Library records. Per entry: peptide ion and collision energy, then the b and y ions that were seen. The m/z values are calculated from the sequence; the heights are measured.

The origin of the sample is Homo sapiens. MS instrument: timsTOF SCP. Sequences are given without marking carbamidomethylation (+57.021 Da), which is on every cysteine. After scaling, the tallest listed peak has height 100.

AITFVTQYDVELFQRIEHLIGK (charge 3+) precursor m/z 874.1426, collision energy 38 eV
286.176 79 b3
405.248 90 y7^2+
433.245 27 b4
483.298 73 y8^2+
532.313 100 b5
567.361 8 y5
761.419 58 b7
848.973 83 y14^2+
924.483 35 b8
930.504 77 y15^2+
965.589 50 y8
994.534 67 y16^2+
1045.057 89 y17^2+
1094.592 83 y18^2+
1152.605 75 b19^2+
1168.126 92 y19^2+
1218.650 80 y20^2+

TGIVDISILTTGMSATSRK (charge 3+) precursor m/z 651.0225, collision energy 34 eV
486.256 78 b5
491.294 68 y4
520.264 58 y10^2+
562.331 39 y5
633.348 60 y12^2+
649.363 100 y6
790.919 85 y15^2+
837.425 47 y8
840.453 75 y16^2+
925.506 71 y18^2+
938.472 53 y9
1039.520 53 y10

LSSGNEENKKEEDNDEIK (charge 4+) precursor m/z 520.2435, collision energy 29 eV
260.197 48 y2
367.172 40 y6^2+
389.239 31 y3
504.266 41 y4
560.262 48 y9^2+
618.309 22 y5
681.331 57 y11^2+
717.305 36 b7
733.336 26 y6
745.852 29 y12^2+
810.373 53 y13^2+
845.364 32 b15^2+
862.379 29 y7
867.395 36 y14^2+
895.906 100 y15^2+
991.421 37 y8
1119.516 12 y9

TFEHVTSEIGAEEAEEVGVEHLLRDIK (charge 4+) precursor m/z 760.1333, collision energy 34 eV
466.211 91 b8^2+
515.225 31 b4
522.753 44 b9^2+
551.264 65 b10^2+
586.783 51 b11^2+
590.346 12 y10^2+
614.293 13 b5
639.880 53 y11^2+
704.401 35 y12^2+
715.341 29 b6
757.493 78 y6
768.923 54 y13^2+
802.373 43 b7
804.441 58 y14^2+
868.963 100 y15^2+
931.416 33 b8
933.484 74 y16^2+
969.002 65 y17^2+
997.513 66 y18^2+
1023.595 25 y8
1044.500 28 b9
1054.055 78 y19^2+
1101.521 37 b10
1172.558 25 b11

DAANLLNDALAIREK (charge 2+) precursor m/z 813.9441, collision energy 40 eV
258.108 100 b3
276.155 47 y2
372.151 100 b4
432.257 69 y3
485.235 35 b5
545.341 87 y4
598.320 26 b6
616.378 18 y5
729.462 31 y6
800.499 22 y7
827.389 22 b8
898.427 50 b9
915.526 42 y8
1011.511 22 b10
1029.569 31 y9
1082.548 19 b11
1142.653 22 y10
1195.632 25 b12
1255.737 40 y11

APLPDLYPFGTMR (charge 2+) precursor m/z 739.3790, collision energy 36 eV
379.234 82 b4
464.229 43 y4
607.345 62 b6
611.297 41 y5
708.350 69 y6
770.408 60 b7
871.413 100 y7
984.497 36 y8
1196.577 45 y10

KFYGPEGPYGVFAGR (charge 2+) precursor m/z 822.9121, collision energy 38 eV
303.178 32 y3
439.234 50 b3
450.246 59 y4
496.255 100 b4
593.308 41 b5
606.336 64 y6
722.351 34 b6
779.372 47 b7
866.452 52 y8
923.473 50 y9
1039.488 47 b9
1206.590 38 y12
1369.654 43 y13

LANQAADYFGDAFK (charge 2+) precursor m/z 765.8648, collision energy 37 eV
294.181 28 y2
299.171 50 b3
365.218 53 y3
427.230 92 b4
480.245 67 y4
498.267 50 b5
537.267 60 y5
569.304 35 b6
684.331 100 b7
684.335 64 y6
847.394 48 b8
847.398 69 y7
962.425 55 y8
994.463 48 b9
1033.463 14 y9
1104.500 57 y10
1232.558 20 y11
1346.601 27 y12

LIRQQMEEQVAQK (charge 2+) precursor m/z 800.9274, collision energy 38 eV
346.208 56 y3
573.336 49 y5
639.394 73 b5
702.378 53 y6
770.434 100 b6
1028.519 18 b8

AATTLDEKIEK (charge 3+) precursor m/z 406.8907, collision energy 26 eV
276.155 92 y2
381.206 100 y6^2+
389.239 98 y3
437.748 88 y7^2+
458.261 56 b5
488.271 14 y8^2+
517.334 60 y4
538.795 97 y9^2+
646.377 19 y5
761.404 66 y6
874.488 82 y7
975.536 46 y8

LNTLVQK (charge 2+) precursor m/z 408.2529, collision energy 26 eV
275.171 69 y2
329.182 100 b3
374.240 78 y3
487.324 82 y4
588.372 71 y5
702.414 49 y6

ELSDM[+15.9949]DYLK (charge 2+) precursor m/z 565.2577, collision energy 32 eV
260.197 73 y2
423.260 43 y3
445.193 51 b4
538.287 33 y4
685.323 100 y5
800.349 33 y6
887.382 24 y7